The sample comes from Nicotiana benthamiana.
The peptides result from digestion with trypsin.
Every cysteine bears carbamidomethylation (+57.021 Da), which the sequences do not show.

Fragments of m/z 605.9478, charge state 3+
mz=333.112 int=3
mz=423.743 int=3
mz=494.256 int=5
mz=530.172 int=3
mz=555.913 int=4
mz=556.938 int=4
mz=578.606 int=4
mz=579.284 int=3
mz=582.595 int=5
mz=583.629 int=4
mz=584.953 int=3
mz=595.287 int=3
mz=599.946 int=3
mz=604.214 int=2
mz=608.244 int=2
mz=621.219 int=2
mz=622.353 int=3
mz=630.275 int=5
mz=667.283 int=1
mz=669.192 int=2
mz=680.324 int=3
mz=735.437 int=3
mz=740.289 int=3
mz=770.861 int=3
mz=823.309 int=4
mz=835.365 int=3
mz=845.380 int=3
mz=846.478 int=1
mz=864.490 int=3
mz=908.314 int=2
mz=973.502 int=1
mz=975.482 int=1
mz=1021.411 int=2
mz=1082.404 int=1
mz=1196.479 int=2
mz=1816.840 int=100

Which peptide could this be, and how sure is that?
* M[Oxidation]KDTDSEEELKEAFK, probability 0.99

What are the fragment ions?
423.74 is y7-H2O(2+), 494.26 is y4, 556.94 is y14(3+), 599.95 is parent-H2O(3+), 622.35 is y5, 630.28 is b6-CH4SO, 735.44 is y6, 770.86 is y13(2+), 823.31 is b7, 835.37 is b14(2+), 846.48 is y7-H2O, 864.49 is y7